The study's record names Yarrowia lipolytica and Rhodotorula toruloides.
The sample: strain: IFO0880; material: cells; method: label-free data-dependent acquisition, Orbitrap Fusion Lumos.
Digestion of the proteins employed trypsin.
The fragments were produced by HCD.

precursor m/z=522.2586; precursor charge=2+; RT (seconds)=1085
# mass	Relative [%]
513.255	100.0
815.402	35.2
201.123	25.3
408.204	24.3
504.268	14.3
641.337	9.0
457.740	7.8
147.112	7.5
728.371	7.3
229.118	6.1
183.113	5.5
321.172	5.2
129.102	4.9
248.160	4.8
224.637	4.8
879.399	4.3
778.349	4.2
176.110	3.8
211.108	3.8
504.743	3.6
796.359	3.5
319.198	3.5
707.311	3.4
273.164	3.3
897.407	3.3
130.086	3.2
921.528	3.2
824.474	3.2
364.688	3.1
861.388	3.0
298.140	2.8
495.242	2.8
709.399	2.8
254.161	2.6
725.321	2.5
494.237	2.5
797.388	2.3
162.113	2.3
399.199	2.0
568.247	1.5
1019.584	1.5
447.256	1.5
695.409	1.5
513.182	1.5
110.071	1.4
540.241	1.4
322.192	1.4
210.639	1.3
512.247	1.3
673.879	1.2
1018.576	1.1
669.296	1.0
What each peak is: 110.071 H immonium; 129.102 y1-18; 130.086 y1-17; 147.112 y1; 201.123 a2; 211.108 b2-18; 229.118 b2; 248.160 y2; 298.140 b3-18; 319.198 y3; 321.172 y6^2; 364.688 y7^2; 399.199 y8-18^2; 408.204 y8^2; 447.256 y4; 457.740 y9^2; 512.247 a5; 513.255 precursor-18^2; 540.241 b5; 641.337 y6; 707.311 b7-18; 725.321 b7; 728.371 y7; 778.349 b8-18; 796.359 b8; 797.388 y8-18; 815.402 y8; 879.399 b9-18; 897.407 b9
Possible peptides:
* EVSSHGQATK (0.99)
Modifications: none | Chemical formula: C42H70N14O17 | Explained intensity: 80% | Bonds covered: 9 of 9 | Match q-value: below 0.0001 | Observed mass: 1042.503 Da | Peptide ends: one end was not made by the enzyme | Residues the ladder does not order: none